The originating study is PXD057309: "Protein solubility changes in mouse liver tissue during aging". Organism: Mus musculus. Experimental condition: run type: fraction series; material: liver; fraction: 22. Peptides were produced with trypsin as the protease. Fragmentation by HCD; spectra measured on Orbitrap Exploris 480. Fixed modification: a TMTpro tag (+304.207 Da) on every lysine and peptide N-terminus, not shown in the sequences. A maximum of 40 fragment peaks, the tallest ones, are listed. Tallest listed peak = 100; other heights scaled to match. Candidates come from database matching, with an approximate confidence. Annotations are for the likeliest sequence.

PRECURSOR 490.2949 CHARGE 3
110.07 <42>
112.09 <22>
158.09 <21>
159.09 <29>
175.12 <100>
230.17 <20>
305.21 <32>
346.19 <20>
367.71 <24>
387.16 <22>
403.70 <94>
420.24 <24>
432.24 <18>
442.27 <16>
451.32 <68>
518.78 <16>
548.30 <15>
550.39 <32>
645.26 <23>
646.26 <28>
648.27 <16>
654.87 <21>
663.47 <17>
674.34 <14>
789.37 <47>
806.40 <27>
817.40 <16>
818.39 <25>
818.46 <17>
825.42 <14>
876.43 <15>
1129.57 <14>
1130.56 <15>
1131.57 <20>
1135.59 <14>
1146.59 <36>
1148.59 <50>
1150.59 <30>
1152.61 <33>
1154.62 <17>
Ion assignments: 451.32: y1 +K | 550.39: y2 +V | 663.47: y3 +I | 420.24: b1 +D | 346.19: b3++ +RD | 806.40: b4 +D | 403.70: b4++ | 674.34: b3-NH3 | 789.37: b4-NH3 | 387.16: int RDD | 112.09: Imm-R-NH3 | 305.21: whole tag
Proposed peptides: {"DRDDIVK": "99%"}
Mods: only the fixed ones | Elemental formula: C51[13C]14H111N13[15N]4O20 | Monoisotopic mass: 1467.8542 Da | Explained intensity: 37% | Neutral mass: 1467.863 Da